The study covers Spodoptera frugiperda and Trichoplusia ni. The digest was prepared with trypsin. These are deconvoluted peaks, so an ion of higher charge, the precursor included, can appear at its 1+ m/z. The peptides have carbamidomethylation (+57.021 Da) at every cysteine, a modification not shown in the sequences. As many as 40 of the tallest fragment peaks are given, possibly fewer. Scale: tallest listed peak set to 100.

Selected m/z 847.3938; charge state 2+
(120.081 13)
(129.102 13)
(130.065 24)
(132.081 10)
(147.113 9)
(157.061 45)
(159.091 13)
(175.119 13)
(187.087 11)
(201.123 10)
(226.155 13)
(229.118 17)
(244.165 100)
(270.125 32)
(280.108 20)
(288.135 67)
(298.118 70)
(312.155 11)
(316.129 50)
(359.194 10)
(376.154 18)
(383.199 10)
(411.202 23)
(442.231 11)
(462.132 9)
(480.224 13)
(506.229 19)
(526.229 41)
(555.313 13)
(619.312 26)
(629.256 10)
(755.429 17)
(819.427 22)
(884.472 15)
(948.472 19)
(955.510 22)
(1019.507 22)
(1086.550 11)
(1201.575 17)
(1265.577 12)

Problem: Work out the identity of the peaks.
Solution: y1-H2O = 129.10 | y1 = 147.11 | immonium W = 159.09 | int. SI = 201.12 | y2-H2O = 226.16 | int. LD = 229.12 | y2 = 244.17 | a2 = 288.14 | b2-H2O = 298.12 | b2 = 316.13 | y3 = 359.19 | int. LM[Oxidation]D = 376.15 | b3-H2O = 411.20 | y4-CH4SO = 442.23 | y4 = 506.23 | b4-H2O = 526.23 | y5-CH4SO = 555.31 | y5 = 619.31 | y7-CH4SO = 755.43 | y7 = 819.43 | y8-CH4SO = 884.47 | y8 = 948.47 | y9-CH4SO = 955.51 | y9 = 1019.51 | y10-CH4SO = 1086.55 | y11-CH4SO = 1201.58 | y11 = 1265.58

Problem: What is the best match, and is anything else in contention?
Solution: EWLDMAESILM[Oxidation]DPK
How sure: 0.99
Not ruled out: none close

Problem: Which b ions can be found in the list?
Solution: b2.